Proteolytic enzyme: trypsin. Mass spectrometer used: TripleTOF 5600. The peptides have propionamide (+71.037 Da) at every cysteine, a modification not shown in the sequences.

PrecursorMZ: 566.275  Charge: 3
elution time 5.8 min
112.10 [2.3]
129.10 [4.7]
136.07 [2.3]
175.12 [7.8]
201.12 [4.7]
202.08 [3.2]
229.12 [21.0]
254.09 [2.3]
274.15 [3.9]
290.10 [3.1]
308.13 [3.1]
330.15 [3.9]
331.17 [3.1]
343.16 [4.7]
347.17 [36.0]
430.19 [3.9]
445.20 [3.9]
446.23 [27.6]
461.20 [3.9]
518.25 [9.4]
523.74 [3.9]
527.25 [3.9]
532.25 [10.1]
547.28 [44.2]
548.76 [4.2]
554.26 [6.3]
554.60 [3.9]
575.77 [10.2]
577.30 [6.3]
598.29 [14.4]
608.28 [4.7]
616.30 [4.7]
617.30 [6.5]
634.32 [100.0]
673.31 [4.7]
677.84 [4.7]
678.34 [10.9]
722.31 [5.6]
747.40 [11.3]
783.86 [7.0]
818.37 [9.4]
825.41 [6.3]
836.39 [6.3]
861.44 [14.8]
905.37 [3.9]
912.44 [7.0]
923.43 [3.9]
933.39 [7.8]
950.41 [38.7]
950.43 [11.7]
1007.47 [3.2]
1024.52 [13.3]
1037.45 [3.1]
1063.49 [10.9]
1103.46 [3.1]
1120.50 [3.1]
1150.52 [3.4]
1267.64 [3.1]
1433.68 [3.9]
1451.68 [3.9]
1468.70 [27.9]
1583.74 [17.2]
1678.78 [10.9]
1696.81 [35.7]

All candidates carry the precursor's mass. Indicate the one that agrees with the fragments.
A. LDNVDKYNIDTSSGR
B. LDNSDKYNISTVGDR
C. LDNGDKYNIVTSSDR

Answer: B (LDNSDKYNISTVGDR).

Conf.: near certain, 99%
Peak annotations: 136.07 immonium Y | 175.12 y1 | 201.12 a2 | 202.08 int. NS | 229.12 b2 | 274.15 y5++ | 330.15 y3-NH3 | 343.16 b3 | 347.17 y3 | 430.19 b4 | 445.20 int. NSDK | 446.23 y4 | 523.74 b9-NH3++ | 532.25 b9++ | 547.28 y5 | 575.77 b10++ | 616.30 y6-H2O | 617.30 y6-NH3 | 634.32 y6 | 673.31 b6 | 677.84 y12++ | 747.40 y7 | 783.86 y14-NH3++ | 818.37 b7-H2O | 836.39 b7 | 861.44 y8 | 933.39 b8-NH3 | 950.41 b8 | 1007.47 y9-NH3 | 1024.52 y9 | 1063.49 b9 | 1150.52 b10 | 1267.64 y11 | 1451.68 y13-NH3 | 1468.70 y13 | 1583.74 y14 | 1696.81 p